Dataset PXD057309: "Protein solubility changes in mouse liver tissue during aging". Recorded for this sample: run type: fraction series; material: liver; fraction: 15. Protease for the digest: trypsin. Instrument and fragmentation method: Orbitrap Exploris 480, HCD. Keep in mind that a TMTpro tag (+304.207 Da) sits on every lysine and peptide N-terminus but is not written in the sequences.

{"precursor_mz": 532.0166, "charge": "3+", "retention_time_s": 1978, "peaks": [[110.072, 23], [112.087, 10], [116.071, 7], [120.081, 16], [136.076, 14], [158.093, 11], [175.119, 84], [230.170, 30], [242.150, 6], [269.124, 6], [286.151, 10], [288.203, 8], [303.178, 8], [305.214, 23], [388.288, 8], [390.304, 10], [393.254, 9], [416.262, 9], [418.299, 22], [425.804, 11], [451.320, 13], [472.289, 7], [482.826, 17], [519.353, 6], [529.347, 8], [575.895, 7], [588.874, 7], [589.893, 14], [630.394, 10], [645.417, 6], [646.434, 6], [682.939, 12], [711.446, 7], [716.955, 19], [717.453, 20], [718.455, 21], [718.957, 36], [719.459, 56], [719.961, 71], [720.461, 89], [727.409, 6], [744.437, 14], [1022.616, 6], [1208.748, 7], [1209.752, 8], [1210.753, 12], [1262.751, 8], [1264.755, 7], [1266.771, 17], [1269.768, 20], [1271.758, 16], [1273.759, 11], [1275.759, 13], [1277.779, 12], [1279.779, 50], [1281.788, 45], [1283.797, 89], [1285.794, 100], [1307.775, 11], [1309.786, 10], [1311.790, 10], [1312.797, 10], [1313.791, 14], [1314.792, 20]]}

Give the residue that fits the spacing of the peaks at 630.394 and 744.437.
Between the peaks lies a gap of 114.043, matching asparagine (N), for which the residue mass is 114.043.

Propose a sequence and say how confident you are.
IKNTILQR, probability 99%

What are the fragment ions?
175.119,y1
305.214,whole tag
418.299,b1
482.826,b3^2+
589.893,b5^2+
744.437,y6
425.804,b2^2+
158.093,y1-NH3
112.087,imm. R-NH3
390.304,a1
630.394,y5
286.151,y2-NH3
416.262,y3
303.178,y2
529.347,y4
588.874,y7^2+
727.409,y6-NH3
646.434,b6^2+

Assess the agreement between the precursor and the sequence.
The error is +3.5 ppm, given a calculated m/z of 532.0147.

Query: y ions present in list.
y1, y2, y3, y4, y5, y6 and y7.

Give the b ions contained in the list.
b1, b2, b3, b5 and b6.